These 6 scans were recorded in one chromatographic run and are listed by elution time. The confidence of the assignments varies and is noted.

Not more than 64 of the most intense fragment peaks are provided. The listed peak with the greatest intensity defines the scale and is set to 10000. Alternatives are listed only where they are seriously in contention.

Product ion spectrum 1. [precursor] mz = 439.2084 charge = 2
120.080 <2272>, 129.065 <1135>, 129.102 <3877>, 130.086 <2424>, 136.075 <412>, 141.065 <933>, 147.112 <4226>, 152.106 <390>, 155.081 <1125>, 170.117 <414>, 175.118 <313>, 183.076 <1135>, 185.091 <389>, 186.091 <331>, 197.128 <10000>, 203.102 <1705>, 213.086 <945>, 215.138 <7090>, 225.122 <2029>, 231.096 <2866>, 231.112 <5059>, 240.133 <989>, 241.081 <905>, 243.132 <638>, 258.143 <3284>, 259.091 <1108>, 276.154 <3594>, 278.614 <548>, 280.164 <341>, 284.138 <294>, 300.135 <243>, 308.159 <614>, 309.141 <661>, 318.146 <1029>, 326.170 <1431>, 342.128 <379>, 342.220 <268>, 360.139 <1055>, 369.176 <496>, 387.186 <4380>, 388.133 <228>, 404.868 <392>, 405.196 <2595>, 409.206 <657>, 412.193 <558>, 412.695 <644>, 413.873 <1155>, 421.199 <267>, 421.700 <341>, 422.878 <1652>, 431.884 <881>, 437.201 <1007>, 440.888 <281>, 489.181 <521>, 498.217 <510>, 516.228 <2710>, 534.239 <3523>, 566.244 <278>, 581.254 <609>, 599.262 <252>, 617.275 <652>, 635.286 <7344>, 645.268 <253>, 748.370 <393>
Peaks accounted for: 129.102 is y1-H2O, 130.086 is y1-NH3, 147.112 is y1, 203.102 is int TE-CO, 213.086 is int TE-H2O, 215.138 is a2, 225.122 is b2-H2O, 231.096 is int TE, 241.081 is int EE-H2O, 243.132 is b2, 258.143 is y2-H2O, 259.091 is int EE, 276.154 is y2, 309.141 is y5-H2O^2, 318.146 is y5^2, 326.170 is b3-H2O, 342.128 is int TEE-H2O, 360.139 is int TEE, 387.186 is y3-H2O, 388.133 is int EEE, 405.196 is y3, 489.181 is int TEEE, 516.228 is y4-H2O, 534.239 is y4, 617.275 is y5-H2O, 635.286 is y5, 748.370 is y6
Sequence: ELTEEEK
P(correct): 99%
Mods: none | Formula: C36H60N8O17 | Matched intensity: 62% | Bond coverage: 6 of 6 | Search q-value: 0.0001 | Stretches of unproven order: none

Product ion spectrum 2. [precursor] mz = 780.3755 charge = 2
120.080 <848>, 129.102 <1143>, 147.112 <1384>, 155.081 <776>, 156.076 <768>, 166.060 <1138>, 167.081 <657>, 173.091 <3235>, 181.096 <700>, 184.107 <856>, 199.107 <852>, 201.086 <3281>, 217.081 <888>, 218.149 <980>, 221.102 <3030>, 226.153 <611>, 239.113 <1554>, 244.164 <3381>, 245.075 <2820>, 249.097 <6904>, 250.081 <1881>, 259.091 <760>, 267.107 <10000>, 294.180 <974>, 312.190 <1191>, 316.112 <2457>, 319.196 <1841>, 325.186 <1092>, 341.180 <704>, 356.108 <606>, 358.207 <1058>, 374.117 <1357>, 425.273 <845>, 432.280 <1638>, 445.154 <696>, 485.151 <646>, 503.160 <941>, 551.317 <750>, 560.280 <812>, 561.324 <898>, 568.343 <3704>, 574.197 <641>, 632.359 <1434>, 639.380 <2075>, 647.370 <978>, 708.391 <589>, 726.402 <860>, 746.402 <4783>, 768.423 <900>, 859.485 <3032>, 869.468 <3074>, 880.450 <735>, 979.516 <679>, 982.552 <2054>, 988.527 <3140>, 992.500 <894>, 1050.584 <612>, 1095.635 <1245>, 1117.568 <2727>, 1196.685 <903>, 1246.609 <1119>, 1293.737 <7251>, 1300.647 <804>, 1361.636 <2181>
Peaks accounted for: 120.080 is Imm-F, 129.102 is y1-H2O, 147.112 is y1, 880.450 is y8, 979.516 is y9, 1300.647 is y12
Sequence: QMSSFVQNGSTFVK
P(correct): 90%
Mods: none | Formula: C68H106N18O22S | Matched intensity: 5% | Bond coverage: 4 of 13 | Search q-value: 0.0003 | Protein match: Glycogen debranching enzyme (Agl, F8VPN4) | Residues: 1025-1038 | Stretches of unproven order: Q1-M2, S3-F5, Q7-V13
Likely also present: AEDEEEINAELTAK, 2+, precursor 781.36. Ions: 201.086 is b2, 218.149 is y2, 316.112 is b3, 319.196 is y3, 432.280 is y4, 445.154 is b4, 561.324 is y5, 574.197 is b5, 632.359 is y6, 746.402 is y7, 859.485 is y8, 988.527 is y9, 1117.568 is y10, 1246.609 is y11, 1361.636 is y12

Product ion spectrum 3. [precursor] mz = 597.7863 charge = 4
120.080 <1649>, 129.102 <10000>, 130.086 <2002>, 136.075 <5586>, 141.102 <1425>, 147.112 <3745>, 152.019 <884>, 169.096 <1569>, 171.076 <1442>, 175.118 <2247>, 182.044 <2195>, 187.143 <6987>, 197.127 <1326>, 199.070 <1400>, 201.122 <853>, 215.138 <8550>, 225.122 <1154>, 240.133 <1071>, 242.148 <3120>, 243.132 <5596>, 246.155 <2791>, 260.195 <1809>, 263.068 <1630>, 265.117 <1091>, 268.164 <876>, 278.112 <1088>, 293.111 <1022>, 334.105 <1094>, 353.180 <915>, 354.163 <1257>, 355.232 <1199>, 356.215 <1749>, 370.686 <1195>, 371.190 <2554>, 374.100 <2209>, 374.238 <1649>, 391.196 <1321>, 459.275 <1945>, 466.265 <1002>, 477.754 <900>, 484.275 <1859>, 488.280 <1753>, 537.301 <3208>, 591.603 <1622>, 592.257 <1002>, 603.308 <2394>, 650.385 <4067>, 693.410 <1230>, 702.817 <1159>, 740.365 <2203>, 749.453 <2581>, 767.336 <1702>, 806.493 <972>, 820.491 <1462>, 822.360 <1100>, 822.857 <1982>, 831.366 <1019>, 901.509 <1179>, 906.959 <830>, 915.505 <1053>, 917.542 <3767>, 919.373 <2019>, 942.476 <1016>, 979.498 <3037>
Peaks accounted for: 129.102 is y1-H2O, 130.086 is y1-NH3, 136.075 is Imm-Y, 147.112 is y1, 215.138 is a2, 225.122 is b2-H2O, 243.132 is b2, 260.195 is y2, 268.164 is int PAV, 334.105 is int DM[Oxidation]A, 374.238 is y3, 391.196 is int LYN, 459.275 is y8^2, 537.301 is y4, 650.385 is y5, 749.453 is y6, 820.491 is y7, 906.959 is y15^2, 917.542 is y8, 942.476 is y16^2
Sequence: IEDM[Oxidation]AMM[Oxidation]THLHEPAVLYNLK
P(correct): 50%
Runners-up: IEDM[Oxidation]AM[Oxidation]MTHLHEPAVLYNLK (confidence 45%)
The site of the modification is ambiguous.

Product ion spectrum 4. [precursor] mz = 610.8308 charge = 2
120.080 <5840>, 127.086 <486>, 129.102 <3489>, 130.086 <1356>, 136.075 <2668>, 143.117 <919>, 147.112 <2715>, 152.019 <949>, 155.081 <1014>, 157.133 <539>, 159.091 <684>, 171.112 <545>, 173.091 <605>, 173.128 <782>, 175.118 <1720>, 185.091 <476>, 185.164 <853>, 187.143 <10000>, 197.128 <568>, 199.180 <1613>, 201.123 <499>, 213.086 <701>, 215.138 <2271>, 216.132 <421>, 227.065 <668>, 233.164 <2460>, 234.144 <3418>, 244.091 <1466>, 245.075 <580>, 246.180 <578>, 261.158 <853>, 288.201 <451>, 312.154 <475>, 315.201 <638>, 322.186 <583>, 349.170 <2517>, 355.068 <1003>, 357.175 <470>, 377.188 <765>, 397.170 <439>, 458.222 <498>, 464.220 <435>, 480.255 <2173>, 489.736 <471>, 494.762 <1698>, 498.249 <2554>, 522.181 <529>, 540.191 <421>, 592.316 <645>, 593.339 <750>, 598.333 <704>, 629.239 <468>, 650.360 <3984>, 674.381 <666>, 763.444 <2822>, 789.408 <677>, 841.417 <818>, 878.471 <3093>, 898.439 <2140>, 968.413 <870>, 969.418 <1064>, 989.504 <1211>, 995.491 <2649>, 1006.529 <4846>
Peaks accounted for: 120.080 is Imm-F, 143.117 is int LG-CO, 171.112 is int LG, 175.118 is y1, 187.143 is a2, 197.128 is b2-H2O, 215.138 is b2, 244.091 is int QD, 315.201 is a3, 322.186 is y2, 357.175 is int IQD, 458.222 is b4, 480.255 is y4, 494.762 is y9-H2O^2, 593.339 is y5, 650.360 is y6, 763.444 is y7, 878.471 is y8, 989.504 is y9-NH3, 1006.529 is y9
Sequence: TIQDLGIGTFR
P(correct): 99%
Mods: none | Formula: C54H89N15O17 | Matched intensity: 48% | Bond coverage: 8 of 10 | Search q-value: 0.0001 | Protein match: 5'-AMP-activated protein kinase subunit gamma-3 (Prkag3, Q8BGM7) | Residues: 347-357 | Stretches of unproven order: T1-I2, G8-T9

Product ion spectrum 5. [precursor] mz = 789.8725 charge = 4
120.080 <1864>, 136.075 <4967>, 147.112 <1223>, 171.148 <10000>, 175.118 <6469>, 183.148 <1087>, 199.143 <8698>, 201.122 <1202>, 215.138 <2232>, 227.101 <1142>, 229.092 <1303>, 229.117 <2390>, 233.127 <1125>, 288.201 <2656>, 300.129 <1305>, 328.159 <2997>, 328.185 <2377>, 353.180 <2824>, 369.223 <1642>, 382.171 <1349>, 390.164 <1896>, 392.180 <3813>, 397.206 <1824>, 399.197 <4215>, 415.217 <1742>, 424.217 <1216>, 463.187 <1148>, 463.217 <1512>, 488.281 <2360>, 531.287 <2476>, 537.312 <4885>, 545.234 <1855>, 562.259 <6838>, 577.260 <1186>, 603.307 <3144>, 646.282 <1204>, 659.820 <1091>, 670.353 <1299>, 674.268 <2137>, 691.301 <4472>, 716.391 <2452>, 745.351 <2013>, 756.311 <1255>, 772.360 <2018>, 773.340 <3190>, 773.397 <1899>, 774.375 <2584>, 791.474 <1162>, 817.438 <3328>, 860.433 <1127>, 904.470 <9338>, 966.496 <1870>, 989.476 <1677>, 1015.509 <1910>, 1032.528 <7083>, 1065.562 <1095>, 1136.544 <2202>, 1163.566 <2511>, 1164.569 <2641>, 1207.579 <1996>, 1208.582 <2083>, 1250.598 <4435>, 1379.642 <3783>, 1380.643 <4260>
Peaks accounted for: 136.075 is Imm-Y, 175.118 is y1, 369.223 is y3, 537.312 is y5, 966.496 is y9, 1065.562 is y10
Sequence: VSAENEYGVGEPYEMPEPIVATEQPAPPR
P(correct): 60%
Runners-up: other (confidence 40%)
Likely also present: VVESMQSTLDAEIR, 2+, precursor 789.39. Ions: 199.143 is b2, 288.201 is y2, 328.185 is b3, 415.217 is b4, 488.281 is y4, 603.307 is y5, 716.391 is y6, 817.438 is y7, 904.470 is y8, 1032.528 is y9, 1163.566 is y10, 1250.598 is y11, 1379.642 is y12

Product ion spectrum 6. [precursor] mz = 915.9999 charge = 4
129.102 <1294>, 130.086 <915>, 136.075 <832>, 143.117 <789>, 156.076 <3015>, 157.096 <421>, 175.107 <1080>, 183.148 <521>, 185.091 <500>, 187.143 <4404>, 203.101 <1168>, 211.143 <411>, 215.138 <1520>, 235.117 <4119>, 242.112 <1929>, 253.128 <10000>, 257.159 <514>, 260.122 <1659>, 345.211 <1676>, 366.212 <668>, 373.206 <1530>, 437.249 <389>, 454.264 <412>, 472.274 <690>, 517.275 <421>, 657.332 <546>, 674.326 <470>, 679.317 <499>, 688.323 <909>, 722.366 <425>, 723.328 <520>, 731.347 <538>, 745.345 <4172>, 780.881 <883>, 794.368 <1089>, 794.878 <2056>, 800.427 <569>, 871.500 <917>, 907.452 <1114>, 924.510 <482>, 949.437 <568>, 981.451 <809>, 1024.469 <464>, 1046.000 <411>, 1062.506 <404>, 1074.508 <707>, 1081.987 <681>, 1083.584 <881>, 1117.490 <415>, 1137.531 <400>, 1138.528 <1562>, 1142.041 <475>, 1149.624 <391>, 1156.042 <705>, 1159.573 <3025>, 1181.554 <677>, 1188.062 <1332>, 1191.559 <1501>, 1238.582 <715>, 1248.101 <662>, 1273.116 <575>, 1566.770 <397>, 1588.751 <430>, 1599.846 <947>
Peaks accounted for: 129.102 is y1-H2O, 130.086 is y1-NH3, 187.143 is a2, 215.138 is b2, 257.159 is y2-H2O, 800.427 is y14^2, 871.500 is y7, 1083.584 is y9, 1149.624 is y32^3, 1599.846 is y14
Sequence: TLEGMGAVHALRGEVVSIKIPFSGKPDPVITWQK
P(correct): 60%
Runners-up: other (confidence 40%)

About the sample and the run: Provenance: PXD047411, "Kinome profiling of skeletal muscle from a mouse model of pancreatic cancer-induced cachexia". Sample species: Mus musculus. The study examines how pancreatic cancer-induced cachexia changes the active kinome of skeletal muscle. Mice received orthotopic pancreatic cancer cells or a sham surgery. Quadriceps muscle was collected when tumour-bearing mice showed cachexia and was profiled by kinase inhibitor bead enrichment and LC-MS/MS. Sample details: strain: C57BL/6J; material: quadriceps muscle; extract: multiplexed kinase inhibitor bead enrichment. The sample was digested using trypsin. Measured on Q Exactive HF (HCD).